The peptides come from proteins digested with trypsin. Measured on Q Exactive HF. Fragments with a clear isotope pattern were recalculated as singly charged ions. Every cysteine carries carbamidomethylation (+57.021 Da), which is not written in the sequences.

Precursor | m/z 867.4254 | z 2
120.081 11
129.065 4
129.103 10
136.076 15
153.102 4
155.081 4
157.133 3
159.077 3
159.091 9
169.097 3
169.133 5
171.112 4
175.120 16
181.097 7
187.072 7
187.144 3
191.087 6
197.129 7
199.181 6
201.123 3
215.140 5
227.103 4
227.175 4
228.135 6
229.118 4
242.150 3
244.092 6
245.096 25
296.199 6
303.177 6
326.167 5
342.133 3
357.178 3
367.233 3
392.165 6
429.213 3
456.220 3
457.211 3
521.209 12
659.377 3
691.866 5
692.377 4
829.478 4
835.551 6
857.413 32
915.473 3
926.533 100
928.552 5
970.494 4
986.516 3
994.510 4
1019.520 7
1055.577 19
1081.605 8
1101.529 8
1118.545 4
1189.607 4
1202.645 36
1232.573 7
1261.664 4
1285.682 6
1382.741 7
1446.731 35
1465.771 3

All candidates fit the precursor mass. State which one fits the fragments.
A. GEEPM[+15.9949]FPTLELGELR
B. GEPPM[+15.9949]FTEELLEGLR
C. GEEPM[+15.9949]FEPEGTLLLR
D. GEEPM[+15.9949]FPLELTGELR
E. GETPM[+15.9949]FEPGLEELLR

Option E.

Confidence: almost certain
Peak annotations: 120.081 -> imm(F); 155.081 -> internal PG; 159.077 -> a2; 171.112 -> internal GL; 175.120 -> y1; 187.072 -> b2; 199.181 -> internal LL-CO; 227.103 -> internal EP; 227.175 -> internal LL; 245.096 -> internal PM[+15.9949]; 392.165 -> internal PM[+15.9949]F; 521.209 -> internal PM[+15.9949]FE; 659.377 -> y5; 829.478 -> y7; 926.533 -> y8; 1055.577 -> y9; 1202.645 -> y10; 1285.682 -> y11-CH4SO; 1382.741 -> y12-CH4SO; 1446.731 -> y12